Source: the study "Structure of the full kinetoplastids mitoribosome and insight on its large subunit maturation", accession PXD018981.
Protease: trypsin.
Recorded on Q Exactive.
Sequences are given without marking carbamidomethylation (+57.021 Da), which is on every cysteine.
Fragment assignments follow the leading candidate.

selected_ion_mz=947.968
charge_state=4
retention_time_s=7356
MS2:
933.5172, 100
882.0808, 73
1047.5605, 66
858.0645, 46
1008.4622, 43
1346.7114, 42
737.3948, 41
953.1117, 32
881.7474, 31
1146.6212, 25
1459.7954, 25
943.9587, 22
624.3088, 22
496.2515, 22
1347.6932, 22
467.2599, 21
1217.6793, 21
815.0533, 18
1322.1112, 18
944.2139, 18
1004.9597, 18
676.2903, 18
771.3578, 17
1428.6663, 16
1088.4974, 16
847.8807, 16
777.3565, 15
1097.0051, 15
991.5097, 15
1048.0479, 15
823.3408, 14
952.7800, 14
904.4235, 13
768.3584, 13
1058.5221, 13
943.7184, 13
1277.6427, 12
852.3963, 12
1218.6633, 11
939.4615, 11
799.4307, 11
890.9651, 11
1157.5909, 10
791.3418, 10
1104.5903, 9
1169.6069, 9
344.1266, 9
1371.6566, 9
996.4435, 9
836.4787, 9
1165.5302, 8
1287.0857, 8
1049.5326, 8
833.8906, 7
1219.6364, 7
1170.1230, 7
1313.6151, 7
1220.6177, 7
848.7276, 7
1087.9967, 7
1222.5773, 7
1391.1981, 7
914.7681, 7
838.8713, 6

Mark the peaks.
496.2515 = y4; 624.3088 = y5 +Q; 737.3948 = y6 +L; 933.5172 = y8 +PV; 467.2599 = y8++; 1047.5605 = y9 +N; 1146.6212 = y10 +V; 1217.6793 = y11 +A; 1346.7114 = y12 +E; 1459.7954 = y13 +L; 890.9651 = y16++ +PSH; 991.5097 = y18++ +SN; 1048.0479 = y19++ +L; 1104.5903 = y20++ +L; 1219.6364 = y22++ +TE; 1391.1981 = y25++ +PMD; 823.3408 = b7; 1008.4622 = b9 +GK; 676.2903 = b12++ +PMD; 791.3418 = b14++ +TE; 847.8807 = b15++ +L; 904.4235 = b16++ +L; 1004.9597 = b18++ +SN; 1097.0051 = b20++ +PS; 1165.5302 = b21++ +H; 777.3565 = b21+++; 815.0533 = b22+++ +L; 858.0645 = b23+++ +E; 1322.1112 = b24++ +A; 881.7474 = b24+++; 1371.6566 = b25++ +V; 914.7681 = b25+++; 1428.6663 = b26++ +N; 952.7800 = b26+++; 1088.4974 = b10-NH3; 838.8713 = b15-H2O++; 996.4435 = b18-NH3++; 1087.9967 = b20-H2O++; 1313.6151 = b24-NH3++; 943.7184 = precursor-NH3++++; 344.1266 = int(PMD); 882.0808 = b24+++ M+1; 953.1117 = b26+++ M+1

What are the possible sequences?
STMTMRN(+0.98)GKPMDTELLSNPSHLEAVNPVLQGYTR
P(correct): 0.95

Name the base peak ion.
At m/z 933.5172 the ion is y8, which denotes the last 8 residues (PVLQGYTR), charge 1+.

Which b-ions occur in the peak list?
b7, b9, b12, b14, b15, b16, b18, b20, b21, b22, b23, b24, b25 and b26.

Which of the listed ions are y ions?
y4, y5, y6, y8, y9, y10, y11, y12, y13, y16, y18, y19, y20, y22 and y25.